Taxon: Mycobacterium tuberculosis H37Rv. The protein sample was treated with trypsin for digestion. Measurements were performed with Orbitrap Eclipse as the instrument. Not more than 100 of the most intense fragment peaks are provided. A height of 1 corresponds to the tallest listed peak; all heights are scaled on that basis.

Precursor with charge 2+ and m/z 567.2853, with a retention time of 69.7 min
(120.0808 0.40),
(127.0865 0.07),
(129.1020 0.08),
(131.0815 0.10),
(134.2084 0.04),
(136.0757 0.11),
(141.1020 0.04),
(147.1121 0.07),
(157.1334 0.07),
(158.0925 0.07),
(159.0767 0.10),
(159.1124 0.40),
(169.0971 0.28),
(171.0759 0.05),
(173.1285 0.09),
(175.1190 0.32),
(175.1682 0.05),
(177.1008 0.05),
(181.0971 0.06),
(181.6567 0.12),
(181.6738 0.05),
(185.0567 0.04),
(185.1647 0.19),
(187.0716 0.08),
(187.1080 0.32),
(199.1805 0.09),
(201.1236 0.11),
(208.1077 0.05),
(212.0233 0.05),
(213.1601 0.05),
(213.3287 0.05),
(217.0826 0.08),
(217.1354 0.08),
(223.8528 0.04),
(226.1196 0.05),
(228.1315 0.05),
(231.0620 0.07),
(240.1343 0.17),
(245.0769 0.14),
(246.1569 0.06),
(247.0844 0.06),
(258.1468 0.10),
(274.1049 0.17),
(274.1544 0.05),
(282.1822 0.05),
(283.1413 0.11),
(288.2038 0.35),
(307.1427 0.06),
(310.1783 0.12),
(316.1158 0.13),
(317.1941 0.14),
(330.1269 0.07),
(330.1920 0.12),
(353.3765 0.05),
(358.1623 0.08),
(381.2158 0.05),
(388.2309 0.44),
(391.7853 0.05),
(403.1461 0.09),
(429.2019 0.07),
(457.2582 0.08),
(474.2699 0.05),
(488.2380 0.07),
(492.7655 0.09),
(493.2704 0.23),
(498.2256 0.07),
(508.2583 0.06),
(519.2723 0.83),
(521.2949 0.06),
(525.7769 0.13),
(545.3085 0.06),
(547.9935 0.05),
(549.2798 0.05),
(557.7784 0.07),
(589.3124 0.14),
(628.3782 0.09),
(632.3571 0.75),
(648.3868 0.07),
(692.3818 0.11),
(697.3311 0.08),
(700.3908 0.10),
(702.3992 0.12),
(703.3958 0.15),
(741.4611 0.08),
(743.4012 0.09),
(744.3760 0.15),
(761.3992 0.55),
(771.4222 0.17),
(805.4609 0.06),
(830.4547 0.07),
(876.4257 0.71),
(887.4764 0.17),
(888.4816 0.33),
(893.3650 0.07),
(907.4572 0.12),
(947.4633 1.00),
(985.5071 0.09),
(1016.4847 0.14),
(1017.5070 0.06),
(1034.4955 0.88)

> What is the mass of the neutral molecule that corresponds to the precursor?
1132.556 Da, found by subtracting 1.00728 from the m/z and multiplying the difference by 2.

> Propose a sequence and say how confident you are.
1) VSADELMAAAR (near certain, 99%)

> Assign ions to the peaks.
131.08 [int SA-CO], 158.09 [y1-NH3], 159.08 [int SA], 159.11 [a2], 169.10 [b2-H2O], 175.12 [y1], 187.07 [int AD], 187.11 [b2], 217.08 [int DE-CO], 240.13 [b3-H2O], 245.08 [int DE], 246.16 [y2], 258.15 [b3], 274.10 [int SAD], 316.12 [int ADE], 317.19 [y3], 358.16 [int DEL], 388.23 [y4], 403.15 [int SADE], 429.20 [int ADEL], 519.27 [y5], 632.36 [y6], 744.38 [y7-NH3], 761.40 [y7], 876.43 [y8], 947.46 [y9], 1016.48 [y10-H2O], 1034.50 [y10]

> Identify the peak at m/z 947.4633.
m/z 947.4633 corresponds to y9, i.e. the last 9 residues (ADELMAAAR), charge 1+.

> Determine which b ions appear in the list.
b2 and b3.